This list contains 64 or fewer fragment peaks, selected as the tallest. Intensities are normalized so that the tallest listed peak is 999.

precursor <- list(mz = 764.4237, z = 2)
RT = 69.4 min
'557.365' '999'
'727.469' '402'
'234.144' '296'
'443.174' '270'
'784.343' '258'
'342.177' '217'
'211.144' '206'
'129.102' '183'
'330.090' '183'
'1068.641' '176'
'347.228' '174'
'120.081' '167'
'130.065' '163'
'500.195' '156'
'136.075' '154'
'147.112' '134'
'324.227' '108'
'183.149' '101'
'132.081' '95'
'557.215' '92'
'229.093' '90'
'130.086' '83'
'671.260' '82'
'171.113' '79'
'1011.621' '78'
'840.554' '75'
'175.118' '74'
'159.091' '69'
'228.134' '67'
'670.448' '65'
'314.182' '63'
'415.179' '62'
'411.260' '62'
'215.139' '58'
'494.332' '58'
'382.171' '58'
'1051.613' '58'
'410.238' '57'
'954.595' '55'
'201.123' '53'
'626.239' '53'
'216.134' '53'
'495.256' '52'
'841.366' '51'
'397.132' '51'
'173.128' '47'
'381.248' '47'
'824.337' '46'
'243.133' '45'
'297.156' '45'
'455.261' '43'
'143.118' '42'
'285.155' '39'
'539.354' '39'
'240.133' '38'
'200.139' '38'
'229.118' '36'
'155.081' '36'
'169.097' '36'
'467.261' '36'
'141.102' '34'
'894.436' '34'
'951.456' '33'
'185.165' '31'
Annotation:
mz,ion
147.112,y1+
234.144,y2+
347.228,y3+
557.365,y5+
670.448,y6+
727.469,y7+
840.554,y8+
954.595,y9+
1011.621,y10+
1068.641,y11+
129.102,y1-H2O+
130.086,y1-NH3+
216.134,y2-H2O+
539.354,y5-H2O+
1051.613,y11-NH3+
671.260,b6-NH3+
784.343,b7-NH3+
841.366,b8-NH3+
143.118,internal LG-CO
171.113,internal LG
173.128,internal LS-CO
183.149,internal IP-CO
200.139,internal NI-CO
201.123,internal LS
211.144,internal IP
228.134,internal NI
229.093,internal GGN
285.155,internal GNI
324.227,internal IPL
342.177,internal LGGN
381.248,internal IGIP
411.260,internal PLLS
159.091,immonium W
Ranking: {"C(+57.02)WLGGNIGIPLLSK": "99%"}
Modified residues: carbamidomethylation on C1; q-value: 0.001; Organism: Acetivibrio thermocellus; Neutral mass: 1526.833 Da

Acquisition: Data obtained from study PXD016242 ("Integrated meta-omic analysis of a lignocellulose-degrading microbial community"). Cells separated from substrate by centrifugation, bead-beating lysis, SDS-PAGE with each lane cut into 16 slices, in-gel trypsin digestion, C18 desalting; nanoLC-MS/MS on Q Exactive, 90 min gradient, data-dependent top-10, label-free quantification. enzyme=trypsin. Fragmentation: HCD; instrument: Q Exactive.